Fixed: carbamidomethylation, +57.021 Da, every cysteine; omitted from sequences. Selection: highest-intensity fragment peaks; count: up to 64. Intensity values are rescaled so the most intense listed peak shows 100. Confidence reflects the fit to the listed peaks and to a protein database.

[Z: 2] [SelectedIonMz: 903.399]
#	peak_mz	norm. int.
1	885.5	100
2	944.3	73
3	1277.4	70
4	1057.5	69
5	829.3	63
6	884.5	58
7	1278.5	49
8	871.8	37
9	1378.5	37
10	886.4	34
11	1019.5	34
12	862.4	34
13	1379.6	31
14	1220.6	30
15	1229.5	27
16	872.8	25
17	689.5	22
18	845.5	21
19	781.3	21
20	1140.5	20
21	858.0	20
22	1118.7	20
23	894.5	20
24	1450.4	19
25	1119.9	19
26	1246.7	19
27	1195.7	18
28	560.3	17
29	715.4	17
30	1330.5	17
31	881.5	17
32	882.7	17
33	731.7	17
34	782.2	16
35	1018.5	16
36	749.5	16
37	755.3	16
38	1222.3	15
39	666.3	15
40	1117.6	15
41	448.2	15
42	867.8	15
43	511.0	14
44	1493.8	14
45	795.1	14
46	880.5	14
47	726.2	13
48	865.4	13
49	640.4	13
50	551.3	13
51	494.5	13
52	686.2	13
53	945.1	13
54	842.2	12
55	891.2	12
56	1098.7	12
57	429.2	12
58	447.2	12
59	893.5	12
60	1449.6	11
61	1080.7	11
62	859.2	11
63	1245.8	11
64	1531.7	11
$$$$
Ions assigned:
y7	944.3
y10	1277.4
y8	1057.5
y6	829.3
y10 isotope	1278.5
y11	1378.5
b8	862.4
y11 isotope	1379.6
y9	1220.6
b10	1140.5
precursor-H2O++	894.5
y5	666.3
y4	551.3
y12	1449.6
Best candidate: LNEATGYIDYDQM[+15.9949]EK, 99%
Mods: oxidation on M13
Matched intensity: 36%
Cleavages seen: 9 of 14
Order taken from the database: L1-E3, Q12-K15

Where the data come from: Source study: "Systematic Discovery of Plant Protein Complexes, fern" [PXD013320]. Material from Ceratopteris richardii was analysed. Recorded for this sample: run type: fraction series; material: frond extract; extract: native extract, size exclusion chromatography. enzyme=trypsin. Instrument of acquisition: Orbitrap Fusion. Low-resolution MS/MS; allow 0.5 m/z on fragment masses.